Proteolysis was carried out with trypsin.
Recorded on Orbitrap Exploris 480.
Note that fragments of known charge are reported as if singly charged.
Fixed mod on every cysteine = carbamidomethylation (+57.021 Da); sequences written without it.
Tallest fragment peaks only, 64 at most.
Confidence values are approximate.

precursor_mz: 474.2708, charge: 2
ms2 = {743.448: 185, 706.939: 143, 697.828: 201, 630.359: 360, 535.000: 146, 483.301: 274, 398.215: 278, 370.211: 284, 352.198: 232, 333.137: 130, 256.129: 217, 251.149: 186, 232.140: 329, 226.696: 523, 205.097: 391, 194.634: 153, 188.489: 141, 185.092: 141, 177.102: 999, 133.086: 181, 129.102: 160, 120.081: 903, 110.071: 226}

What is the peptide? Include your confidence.
GFLFLHTL - 0.99

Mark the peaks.
370.211 is y3, 483.301 is y4, 630.359 is y5, 743.448 is y6, 205.097 is b2, 352.198 is y3-H2O, 177.102 is a2, 251.149 is internal LH, 110.071 is H immonium, 120.081 is F immonium

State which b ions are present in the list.
b2.

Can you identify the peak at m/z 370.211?
m/z 370.211 corresponds to y3, i.e. the last 3 residues (HTL), charge 1+.

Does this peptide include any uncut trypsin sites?
None were missed.